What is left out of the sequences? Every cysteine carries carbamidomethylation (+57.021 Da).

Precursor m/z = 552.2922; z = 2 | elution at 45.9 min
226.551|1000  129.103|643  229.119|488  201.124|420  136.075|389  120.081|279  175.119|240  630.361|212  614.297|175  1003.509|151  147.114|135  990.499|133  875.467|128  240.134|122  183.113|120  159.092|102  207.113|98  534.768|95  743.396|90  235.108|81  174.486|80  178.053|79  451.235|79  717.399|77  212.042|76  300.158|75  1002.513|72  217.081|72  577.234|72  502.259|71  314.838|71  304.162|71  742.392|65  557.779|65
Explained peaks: y1 147.114; y6 630.361; y7 717.399; y9 875.467; y10 990.499; b2 229.119; b3 300.158; y1-H2O 129.103; a2 201.124; PAA internal 240.134
Assignment: IDASSPAALMK
Chance of being right: 0.99
PTMs: none; Matched intensity: 40%; Bonds covered: 6 of 10; Source protein: DIS3-like exonuclease 2 (FOMPIDRAFT_49092, S8G070); Location: 817-827; Neutral mass: 1102.570 Da; Residues whose order the peaks leave open: P6-M10
Likely interfering peptide: KFDEEPYKYFER, 3+, precursor 550.93. Ions: y1 175.119; y2 304.162; y3 451.235; y4 614.297; y5 742.392; y7 1002.513

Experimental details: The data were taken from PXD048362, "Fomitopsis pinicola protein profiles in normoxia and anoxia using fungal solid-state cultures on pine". Species: Fomitopsis pinicola. The proteins were cleaved with trypsin. Spectra from Orbitrap Exploris 480.